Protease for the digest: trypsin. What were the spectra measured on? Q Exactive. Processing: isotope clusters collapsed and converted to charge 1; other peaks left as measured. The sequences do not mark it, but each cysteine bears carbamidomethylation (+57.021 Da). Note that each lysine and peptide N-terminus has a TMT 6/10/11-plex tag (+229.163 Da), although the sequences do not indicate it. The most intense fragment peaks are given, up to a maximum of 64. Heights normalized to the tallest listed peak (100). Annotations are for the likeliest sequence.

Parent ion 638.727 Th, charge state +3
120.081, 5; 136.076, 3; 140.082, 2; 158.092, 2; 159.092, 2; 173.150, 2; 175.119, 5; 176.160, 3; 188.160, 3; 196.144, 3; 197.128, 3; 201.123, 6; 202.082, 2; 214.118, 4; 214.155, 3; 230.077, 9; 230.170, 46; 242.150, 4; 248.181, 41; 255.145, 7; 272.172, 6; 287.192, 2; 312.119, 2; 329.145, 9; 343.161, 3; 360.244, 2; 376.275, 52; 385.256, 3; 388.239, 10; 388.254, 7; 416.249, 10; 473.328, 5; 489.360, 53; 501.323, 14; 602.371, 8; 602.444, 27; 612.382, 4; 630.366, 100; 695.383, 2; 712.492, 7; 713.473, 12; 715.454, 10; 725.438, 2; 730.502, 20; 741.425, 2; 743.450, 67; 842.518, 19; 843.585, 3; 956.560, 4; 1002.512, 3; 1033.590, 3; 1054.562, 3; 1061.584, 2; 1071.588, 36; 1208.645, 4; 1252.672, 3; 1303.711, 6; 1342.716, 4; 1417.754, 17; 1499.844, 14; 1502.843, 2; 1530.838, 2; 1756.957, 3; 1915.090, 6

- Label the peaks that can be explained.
  376.275 y1, 489.360 y2, 602.444 y3, 730.502 y4, 843.585 y5, 287.192 b1, 388.239 b2, 501.323 b3, 630.366 b4, 743.450 b5, 842.518 b6, 956.560 b7, 1071.588 b8, 712.492 y4-H2O, 713.473 y4-NH3, 725.438 b5-H2O, 1054.562 b8-NH3, 360.244 a2, 473.328 a3, 602.371 a4, 715.454 a5, 202.082 int(ND-CO), 214.118 int(VN), 214.155 int(IQ-CO), 230.077 int(ND), 242.150 int(IQ), 329.145 int(VND), 343.161 int(NDI), 230.170 tag ion

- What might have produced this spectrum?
  GTIEIVNDIQLLK
Estimated confidence: secure, 99%

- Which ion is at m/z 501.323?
  The m/z 501.323 peak is b3, meaning the first 3 residues (GTI), charge 1+.

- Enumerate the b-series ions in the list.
  b1, b2, b3, b4, b5, b6, b7 and b8.

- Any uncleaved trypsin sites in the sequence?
  It has none.

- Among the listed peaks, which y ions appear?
  y1, y2, y3, y4 and y5.